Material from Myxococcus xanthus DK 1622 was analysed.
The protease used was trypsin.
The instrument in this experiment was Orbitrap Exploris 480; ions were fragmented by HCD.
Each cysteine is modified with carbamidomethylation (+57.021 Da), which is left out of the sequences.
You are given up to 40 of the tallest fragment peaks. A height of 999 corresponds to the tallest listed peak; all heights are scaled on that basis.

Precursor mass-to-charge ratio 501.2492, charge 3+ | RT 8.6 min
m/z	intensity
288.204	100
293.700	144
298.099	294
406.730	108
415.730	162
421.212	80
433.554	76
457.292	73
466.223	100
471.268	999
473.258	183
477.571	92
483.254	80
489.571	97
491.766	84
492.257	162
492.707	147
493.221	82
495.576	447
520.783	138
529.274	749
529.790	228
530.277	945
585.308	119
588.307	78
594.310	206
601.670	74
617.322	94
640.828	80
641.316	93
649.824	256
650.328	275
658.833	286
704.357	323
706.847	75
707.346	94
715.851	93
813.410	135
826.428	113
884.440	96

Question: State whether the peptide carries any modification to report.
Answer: No, none.

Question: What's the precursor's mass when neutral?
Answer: The neutral mass is 1500.726 Da, from (m/z − 1.00728) × 3.

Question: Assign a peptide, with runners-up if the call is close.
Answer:
1. ANEEIDEDRVRR (very strong, 99%)

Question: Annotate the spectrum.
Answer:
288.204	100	?
293.700	144	y4(2+)
298.099	294	b3-NH3
406.730	108	y6-H2O(2+)
415.730	162	y6(2+)
421.212	80	?
433.554	76	?
457.292	73	?
466.223	100	?
471.268	999	?
473.258	183	?
477.571	92	y11(3+)
483.254	80	?
489.571	97	?
491.766	84	?
492.257	162	?
492.707	147	?
493.221	82	?
495.576	447	precursor-NH3(3+)
520.783	138	y8-H2O(2+)
529.274	749	?
529.790	228	y8(2+)
530.277	945	?
585.308	119	y9-H2O(2+)
588.307	78	?
594.310	206	y9(2+)
601.670	74	?
617.322	94	?
640.828	80	?
641.316	93	?
649.824	256	y10-H2O(2+)
650.328	275	y10-NH3(2+)
658.833	286	y10(2+)
704.357	323	?
706.847	75	y11-H2O(2+)
707.346	94	y11-NH3(2+)
715.851	93	y11(2+)
813.410	135	?
826.428	113	?
884.440	96	?